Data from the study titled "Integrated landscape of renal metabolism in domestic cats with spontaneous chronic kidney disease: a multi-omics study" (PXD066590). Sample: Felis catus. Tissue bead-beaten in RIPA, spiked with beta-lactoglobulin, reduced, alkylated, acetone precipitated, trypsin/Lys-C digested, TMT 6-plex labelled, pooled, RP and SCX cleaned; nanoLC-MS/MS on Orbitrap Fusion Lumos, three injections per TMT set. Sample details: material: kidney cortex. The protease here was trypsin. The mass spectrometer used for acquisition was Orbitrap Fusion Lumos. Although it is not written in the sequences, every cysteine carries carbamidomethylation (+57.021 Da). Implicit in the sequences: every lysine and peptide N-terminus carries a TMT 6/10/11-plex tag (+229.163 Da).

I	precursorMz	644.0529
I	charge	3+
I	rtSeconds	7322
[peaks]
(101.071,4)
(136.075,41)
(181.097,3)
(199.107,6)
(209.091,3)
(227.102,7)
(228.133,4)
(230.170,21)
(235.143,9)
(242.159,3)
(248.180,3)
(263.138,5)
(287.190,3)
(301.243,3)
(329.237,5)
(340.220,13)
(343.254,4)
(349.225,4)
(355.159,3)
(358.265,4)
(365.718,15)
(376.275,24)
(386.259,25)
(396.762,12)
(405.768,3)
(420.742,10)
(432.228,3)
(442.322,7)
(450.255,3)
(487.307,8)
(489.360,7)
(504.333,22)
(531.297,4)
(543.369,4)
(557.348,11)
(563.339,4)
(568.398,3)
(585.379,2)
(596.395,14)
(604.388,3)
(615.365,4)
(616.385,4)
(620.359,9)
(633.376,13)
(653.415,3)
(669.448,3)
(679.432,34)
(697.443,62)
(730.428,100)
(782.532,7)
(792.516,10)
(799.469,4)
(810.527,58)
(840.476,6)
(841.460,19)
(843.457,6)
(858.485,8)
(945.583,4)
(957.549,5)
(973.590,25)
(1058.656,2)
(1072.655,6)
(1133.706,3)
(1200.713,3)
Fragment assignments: 376.275 (y1), 504.333 (y2), 633.376 (y3), 730.428 (y4), 365.718 (y4++), 858.485 (y5), 957.549 (y6), 287.190 (b1), 386.259 (b2), 596.395 (b4), 697.443 (b5), 810.527 (b6), 973.590 (b7), 1072.655 (b8), 1200.713 (b9), 487.307 (y2-NH3), 615.365 (y3-H2O), 840.476 (y5-H2O), 841.460 (y5-NH3), 420.742 (y5-H2O++), 679.432 (b5-H2O), 792.516 (b6-H2O), 358.265 (a2), 568.398 (a4), 669.448 (a5), 782.532 (a6), 199.107 (int. PE-CO), 209.091 (int. PE-H2O), 227.102 (int. PE), 228.133 (int. VQ), 235.143 (int. YV-CO), 263.138 (int. YV), 355.159 (int. QPE), 101.071 (immonium Q), 136.075 (immonium Y), 230.170 (tag ion)
Best match: GVPLTIYVQPEQK
Confidence in the match: almost certain, 99%
PTMs: only the fixed ones
Molecular formula: C84[13C]8H150N18[15N]2O24
Calculated monoisotopic mass: 1929.1341 Da
Backbone bonds with an ion: 11 of 12
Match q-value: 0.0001
Taxon: Felis catus
Observed mass: 1929.137 Da
Stretches of unproven order: P3-L4